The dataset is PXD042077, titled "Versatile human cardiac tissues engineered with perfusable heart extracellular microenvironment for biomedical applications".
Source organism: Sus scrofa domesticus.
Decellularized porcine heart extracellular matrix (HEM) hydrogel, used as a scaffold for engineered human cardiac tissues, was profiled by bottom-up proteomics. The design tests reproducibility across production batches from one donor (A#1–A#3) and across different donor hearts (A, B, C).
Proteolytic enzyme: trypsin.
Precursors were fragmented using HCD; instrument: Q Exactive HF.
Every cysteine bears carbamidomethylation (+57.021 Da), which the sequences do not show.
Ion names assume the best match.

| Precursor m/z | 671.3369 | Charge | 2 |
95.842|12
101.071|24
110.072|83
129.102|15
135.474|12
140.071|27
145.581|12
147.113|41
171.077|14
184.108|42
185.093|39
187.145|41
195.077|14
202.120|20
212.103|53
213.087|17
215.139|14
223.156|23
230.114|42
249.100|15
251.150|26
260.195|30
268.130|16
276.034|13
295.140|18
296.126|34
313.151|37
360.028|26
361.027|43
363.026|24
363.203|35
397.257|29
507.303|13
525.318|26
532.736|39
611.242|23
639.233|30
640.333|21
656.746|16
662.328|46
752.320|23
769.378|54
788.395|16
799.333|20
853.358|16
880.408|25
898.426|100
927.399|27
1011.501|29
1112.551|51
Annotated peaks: 147.113: y1 | 260.195: y2 | 397.257: y3 | 525.318: y4 | 640.333: y5 | 769.378: y6 | 898.426: y7 | 1011.501: y8 | 1112.551: y9 | 230.114: b2 | 129.102: y1-H2O | 507.303: y4-H2O | 880.408: y7-H2O | 212.103: b2-H2O | 213.087: b2-NH3 | 313.151: b3-H2O | 799.333: b7-H2O | 927.399: b8-H2O | 532.736: b9-H2O^2 | 101.071: a1 | 202.120: a2 | 662.328: precursor-H2O^2 | 187.145: int(TI-CO) | 215.139: int(TI) | 223.156: int(HI-CO) | 251.150: int(HI) | 110.072: immonium H
Proposed sequence: QTTIEEDQHIK (confidence 0.99)
PTMs: none; Chemical formula: C56H92N16O22; Calculated monoisotopic mass: 1340.6572 Da; Error: +1.5 ppm; Share of listed intensity explained: 65%; Bonds covered: 9 of 10; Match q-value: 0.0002; Precursor neutral mass: 1340.659 Da